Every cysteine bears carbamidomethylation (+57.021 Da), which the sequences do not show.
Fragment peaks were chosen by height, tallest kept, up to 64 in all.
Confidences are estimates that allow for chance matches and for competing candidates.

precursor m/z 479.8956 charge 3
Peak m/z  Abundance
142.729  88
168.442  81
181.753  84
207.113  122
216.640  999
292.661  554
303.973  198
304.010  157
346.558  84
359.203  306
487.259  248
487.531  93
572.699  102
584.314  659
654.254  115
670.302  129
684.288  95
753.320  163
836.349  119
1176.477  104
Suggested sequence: VNGHSEETPQSPR, fairly high, 90%
Molecular formula: C58H92N20O23; Monoisotopic mass: 1436.6644 Da; Precursor error: +0.4 ppm; Explained intensity: 46%; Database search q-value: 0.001; Protein match: Erbin (ERBIN, E1BKT3); Residues: 822-834; Species: Bos taurus; Stretches of unproven order: V1-E7, S11-R13
Peak assignments: [(359.203, "y3"), (487.259, "y4"), (584.314, "y5"), (292.661, "y5++"), (753.320, "b7"), (836.349, "b8-H2O")]

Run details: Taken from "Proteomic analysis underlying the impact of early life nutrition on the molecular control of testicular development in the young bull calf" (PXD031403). Organism: Bos taurus. Protease for the digest: trypsin. Mass spectrometer Q Exactive, fragmentation HCD.